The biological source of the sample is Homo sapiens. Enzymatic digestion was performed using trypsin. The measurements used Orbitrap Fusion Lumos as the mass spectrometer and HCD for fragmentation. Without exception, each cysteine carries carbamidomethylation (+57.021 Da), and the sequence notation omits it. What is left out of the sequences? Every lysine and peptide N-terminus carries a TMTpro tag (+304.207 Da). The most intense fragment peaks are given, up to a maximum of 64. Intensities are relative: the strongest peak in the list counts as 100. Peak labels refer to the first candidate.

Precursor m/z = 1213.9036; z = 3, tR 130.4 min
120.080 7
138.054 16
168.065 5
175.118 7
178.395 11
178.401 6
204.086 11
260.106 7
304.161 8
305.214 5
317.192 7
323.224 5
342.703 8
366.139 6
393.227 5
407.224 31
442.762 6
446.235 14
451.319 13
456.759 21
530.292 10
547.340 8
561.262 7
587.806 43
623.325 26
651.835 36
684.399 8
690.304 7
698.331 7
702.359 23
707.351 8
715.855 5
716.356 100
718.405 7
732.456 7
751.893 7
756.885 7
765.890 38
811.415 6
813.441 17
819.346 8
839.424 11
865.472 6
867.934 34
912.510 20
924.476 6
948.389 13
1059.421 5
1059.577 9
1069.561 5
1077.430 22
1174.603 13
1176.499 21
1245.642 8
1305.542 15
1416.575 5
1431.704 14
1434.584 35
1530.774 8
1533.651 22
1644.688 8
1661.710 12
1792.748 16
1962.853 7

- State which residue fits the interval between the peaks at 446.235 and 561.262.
  Here the gap is 115.027, a match for aspartate (D) with its residue mass of 115.027.

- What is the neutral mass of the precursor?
  3638.689 Da = 3 × (m/z − 1.00728).

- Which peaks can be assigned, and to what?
  y1 175.118; y3 317.192; y4 446.235; y5 561.262; y6 690.304; y7 819.346; y8 948.389; y9 1077.430; y10 1176.499; y11 1305.542; y12 1434.584; y13 1533.651; y14 1661.710; y15 1792.748; y17 1962.853; b2 547.340; b3 684.399; b3^2+ 342.703; b4 813.441; b4^2+ 407.224; b5 912.510; b5^2+ 456.759; b6 1059.577; b6^2+ 530.292; b7 1174.603; b7^2+ 587.806; b8 1245.642; b8^2+ 623.325; b9^2+ 651.835; b10 1431.704; b10^2+ 716.356; b11 1530.774; b11^2+ 765.890; b12^2+ 839.424; b13^2+ 867.934; b14^2+ 924.476; y9-H2O 1059.421; y12-H2O 1416.575; y14-NH3 1644.688; b10-H2O^2+ 707.351; b11-H2O^2+ 756.885; internal MQ 260.106; imm(F) 120.080; intact tag 305.214

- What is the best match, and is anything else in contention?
  LEHEVFDAGEVFGIMQVEEVEEEEDEAAR (confidence 0.99)